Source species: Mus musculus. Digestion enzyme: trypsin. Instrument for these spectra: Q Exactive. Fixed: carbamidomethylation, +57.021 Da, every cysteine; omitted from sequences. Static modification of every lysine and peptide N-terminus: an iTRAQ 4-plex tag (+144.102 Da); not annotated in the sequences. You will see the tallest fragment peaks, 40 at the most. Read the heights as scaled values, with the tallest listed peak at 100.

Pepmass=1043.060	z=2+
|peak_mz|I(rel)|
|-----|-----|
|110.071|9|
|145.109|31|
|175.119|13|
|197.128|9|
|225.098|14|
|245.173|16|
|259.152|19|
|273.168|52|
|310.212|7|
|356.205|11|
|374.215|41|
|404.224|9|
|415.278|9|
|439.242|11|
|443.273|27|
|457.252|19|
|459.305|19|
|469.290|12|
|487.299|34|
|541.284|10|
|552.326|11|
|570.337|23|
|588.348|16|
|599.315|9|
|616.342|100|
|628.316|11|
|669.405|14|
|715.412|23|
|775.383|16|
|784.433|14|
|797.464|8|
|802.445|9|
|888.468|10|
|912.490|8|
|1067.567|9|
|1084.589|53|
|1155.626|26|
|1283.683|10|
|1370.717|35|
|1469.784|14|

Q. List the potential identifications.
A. QTLEVSQAPVIFSHSAAR - 0.99

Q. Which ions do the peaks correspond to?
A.
110.071 → H immonium
145.109 → intact tag
175.119 → y1
197.128 → int(PV)
225.098 → int(SH)
245.173 → a1
273.168 → b1
310.212 → int(PVI)
356.205 → b2-H2O
374.215 → b2
404.224 → y4
459.305 → a3
469.290 → b3-H2O
487.299 → b3
541.284 → y5
588.348 → a4
599.315 → b4-NH3
616.342 → b4
628.316 → y6
715.412 → b5
775.383 → y7
784.433 → b6-H2O
802.445 → b6
888.468 → y8
912.490 → b7-H2O
1067.567 → y10-NH3
1084.589 → y10
1155.626 → y11
1283.683 → y12
1370.717 → y13
1469.784 → y14